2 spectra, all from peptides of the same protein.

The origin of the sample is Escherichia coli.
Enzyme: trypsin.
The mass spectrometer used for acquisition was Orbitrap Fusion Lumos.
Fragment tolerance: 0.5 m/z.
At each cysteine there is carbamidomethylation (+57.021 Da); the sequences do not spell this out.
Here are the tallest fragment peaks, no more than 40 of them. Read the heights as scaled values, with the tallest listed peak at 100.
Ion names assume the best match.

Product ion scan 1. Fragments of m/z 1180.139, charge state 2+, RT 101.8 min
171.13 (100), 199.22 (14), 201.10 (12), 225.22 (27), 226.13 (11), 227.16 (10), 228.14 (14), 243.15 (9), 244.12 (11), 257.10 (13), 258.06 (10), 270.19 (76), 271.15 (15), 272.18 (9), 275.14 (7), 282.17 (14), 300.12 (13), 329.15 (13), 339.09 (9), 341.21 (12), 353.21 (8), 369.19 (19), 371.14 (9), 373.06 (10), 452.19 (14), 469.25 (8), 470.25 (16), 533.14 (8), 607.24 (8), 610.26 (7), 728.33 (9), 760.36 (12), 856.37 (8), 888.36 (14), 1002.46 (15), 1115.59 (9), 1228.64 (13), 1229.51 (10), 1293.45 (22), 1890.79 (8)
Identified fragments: 275.14: y(2) | 533.14: y(4) | 760.36: y(6) | 888.36: y(7) | 1002.46: y(8) | 1115.59: y(9) | 1228.64: y(10) | 171.13: b(2) | 270.19: b(3) | 369.19: b(4) | 470.25: b(5) | 257.10: y(2)-H2O | 452.19: b(5)-H2O | 341.21: a(4) | 1229.51: y(10) isotope
Candidate sequences:
* AVVVTSGTTSEVLLNKLNEEQK [confident]

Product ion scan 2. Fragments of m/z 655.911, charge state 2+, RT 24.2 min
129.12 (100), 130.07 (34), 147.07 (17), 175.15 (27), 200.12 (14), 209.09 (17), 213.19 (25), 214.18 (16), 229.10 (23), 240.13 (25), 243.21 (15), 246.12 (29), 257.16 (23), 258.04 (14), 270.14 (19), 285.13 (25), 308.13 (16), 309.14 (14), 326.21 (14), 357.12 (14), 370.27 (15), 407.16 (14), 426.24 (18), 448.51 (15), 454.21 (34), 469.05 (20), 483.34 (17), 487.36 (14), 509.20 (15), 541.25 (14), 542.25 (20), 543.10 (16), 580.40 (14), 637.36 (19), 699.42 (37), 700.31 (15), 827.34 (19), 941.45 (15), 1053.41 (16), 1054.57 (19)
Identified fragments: 147.07: y(1) | 246.12: y(2) | 487.36: y(4) | 699.42: y(6) | 827.34: y(7) | 941.45: y(8) | 1054.57: y(9) | 257.16: b(2) | 370.27: b(3) | 129.12: y(1)-H2O | 357.12: y(3)-NH3 | 240.13: b(2)-NH3 | 229.10: a(2) or y(2)-NH3 | 700.31: y(6) isotope
Candidate sequences:
* KKLNKPDLQVK [confident]

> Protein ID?
Glutamate/aspartate import solute-binding protein (gltI, P37902).

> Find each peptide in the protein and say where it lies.
KKLNKPDLQVK (79-89), AVVVTSGTTSEVLLNKLNEEQK (155-176).

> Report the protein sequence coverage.
Coverage by residue: 33 of 302 (11%).